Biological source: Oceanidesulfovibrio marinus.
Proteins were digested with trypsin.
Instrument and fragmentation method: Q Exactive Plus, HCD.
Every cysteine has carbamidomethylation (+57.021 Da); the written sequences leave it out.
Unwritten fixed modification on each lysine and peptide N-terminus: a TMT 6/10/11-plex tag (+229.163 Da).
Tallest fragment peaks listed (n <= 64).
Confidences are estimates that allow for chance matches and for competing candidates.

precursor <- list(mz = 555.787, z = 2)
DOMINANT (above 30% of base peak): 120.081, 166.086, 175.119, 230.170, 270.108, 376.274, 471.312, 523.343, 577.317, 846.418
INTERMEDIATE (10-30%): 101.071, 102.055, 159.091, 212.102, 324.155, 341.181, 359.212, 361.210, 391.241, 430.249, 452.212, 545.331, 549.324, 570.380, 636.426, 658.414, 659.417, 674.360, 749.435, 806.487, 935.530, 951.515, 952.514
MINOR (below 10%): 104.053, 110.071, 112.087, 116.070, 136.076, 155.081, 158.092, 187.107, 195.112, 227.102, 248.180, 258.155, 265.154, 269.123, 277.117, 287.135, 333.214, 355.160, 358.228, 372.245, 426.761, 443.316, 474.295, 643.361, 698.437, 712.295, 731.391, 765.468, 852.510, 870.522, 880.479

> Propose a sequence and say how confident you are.
EAFPGDVF (0.99)

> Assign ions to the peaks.
m/z 102.055: imm. E
m/z 120.081: imm. F
m/z 166.086: y1
m/z 230.170: whole tag
m/z 265.154: y2
m/z 270.108: internal PGD
m/z 359.212: b1
m/z 430.249: b2
m/z 549.324: a3
m/z 577.317: b3
m/z 731.391: b5
m/z 846.418: b6

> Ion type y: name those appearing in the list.
y1 and y2.